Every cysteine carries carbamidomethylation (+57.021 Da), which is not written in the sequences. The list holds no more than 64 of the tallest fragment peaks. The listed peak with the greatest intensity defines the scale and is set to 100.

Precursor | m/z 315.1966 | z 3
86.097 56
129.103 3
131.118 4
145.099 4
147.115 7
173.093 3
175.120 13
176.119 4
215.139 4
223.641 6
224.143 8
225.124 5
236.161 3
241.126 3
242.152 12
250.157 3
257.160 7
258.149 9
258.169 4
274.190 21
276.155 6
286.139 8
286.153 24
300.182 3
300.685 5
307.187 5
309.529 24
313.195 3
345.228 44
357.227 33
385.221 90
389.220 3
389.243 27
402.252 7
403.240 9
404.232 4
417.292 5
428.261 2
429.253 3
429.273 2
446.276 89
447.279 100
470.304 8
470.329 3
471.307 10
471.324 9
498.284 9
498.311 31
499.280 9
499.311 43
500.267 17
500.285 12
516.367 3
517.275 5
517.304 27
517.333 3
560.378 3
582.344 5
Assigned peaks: 86.097 L/I immonium, 145.099 internal-TA-CO, 173.093 internal-TA, 175.120 y1+, 215.139 internal-IT, 223.641 y4++, 257.160 y2-NH3+, 274.190 y2+, 286.153 b2+, 300.182 b5++, 345.228 y3+, 357.227 a3+, 385.221 b3+, 428.261 y4-H2O+, 429.253 y4-NH3+, 446.276 y4+, 498.311 b4+
Best match: REVITAVR - 0.99
Molecular formula: C40H74N14O12 | Calculated monoisotopic mass: 942.5611 Da | Precursor mass error: +7.3 ppm | Explained intensity: 50% | Backbone bonds with an ion: 6 of 7 | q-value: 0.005 | Protein match: Collagen alpha-3(VI) chain (COL6A3, P12111) | Measured neutral mass: 942.568 Da | Order taken from the database: R1-E2

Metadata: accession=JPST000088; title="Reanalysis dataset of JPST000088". Species sampled: Homo sapiens. Digestion of the proteins employed trypsin. Data were collected on TripleTOF 5600.